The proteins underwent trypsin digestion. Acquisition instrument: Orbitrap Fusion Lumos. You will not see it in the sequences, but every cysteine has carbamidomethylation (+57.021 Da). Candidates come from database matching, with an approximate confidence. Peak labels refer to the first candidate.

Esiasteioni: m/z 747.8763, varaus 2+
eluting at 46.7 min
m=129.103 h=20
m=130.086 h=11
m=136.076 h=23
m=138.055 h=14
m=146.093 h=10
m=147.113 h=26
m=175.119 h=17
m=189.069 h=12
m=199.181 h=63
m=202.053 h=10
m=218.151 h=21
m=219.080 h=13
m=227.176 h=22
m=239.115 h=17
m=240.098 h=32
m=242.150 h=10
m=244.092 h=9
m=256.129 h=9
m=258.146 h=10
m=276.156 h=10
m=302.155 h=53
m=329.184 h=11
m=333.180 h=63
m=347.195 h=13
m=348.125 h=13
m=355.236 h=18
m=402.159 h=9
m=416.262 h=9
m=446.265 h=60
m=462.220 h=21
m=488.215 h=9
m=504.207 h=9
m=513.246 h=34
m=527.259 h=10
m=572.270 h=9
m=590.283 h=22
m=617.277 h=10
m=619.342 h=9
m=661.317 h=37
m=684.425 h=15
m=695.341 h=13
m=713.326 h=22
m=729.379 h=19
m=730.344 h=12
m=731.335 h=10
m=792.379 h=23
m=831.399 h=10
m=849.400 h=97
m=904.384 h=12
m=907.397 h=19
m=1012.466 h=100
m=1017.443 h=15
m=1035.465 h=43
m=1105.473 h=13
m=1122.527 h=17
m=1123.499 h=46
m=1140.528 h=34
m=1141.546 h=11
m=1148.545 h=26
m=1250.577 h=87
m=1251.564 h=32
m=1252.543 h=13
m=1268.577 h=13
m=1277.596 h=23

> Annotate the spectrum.
ion	m/z
y1	147.113
y2	218.151
y3	347.195
y4	462.220
y5	590.283
y6	661.317
y8	849.400
y9	1012.466
y10	1140.528
y11	1268.577
b2	227.176
b3	355.236
b10	1148.545
b11	1277.596
y1-H2O	129.103
y1-NH3	130.086
y3-H2O	329.184
y5-H2O	572.270
y7-H2O	730.344
y7-NH3	731.335
y8-H2O	831.399
y10-H2O	1122.527
y10-NH3	1123.499
y11-H2O	1250.577
y11-NH3	1251.564
a2	199.181
internal-IQ	242.150
internal-QD	244.092
imm(Y)	136.076

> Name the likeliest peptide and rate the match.
LIQQYTSAQDEAK (99%)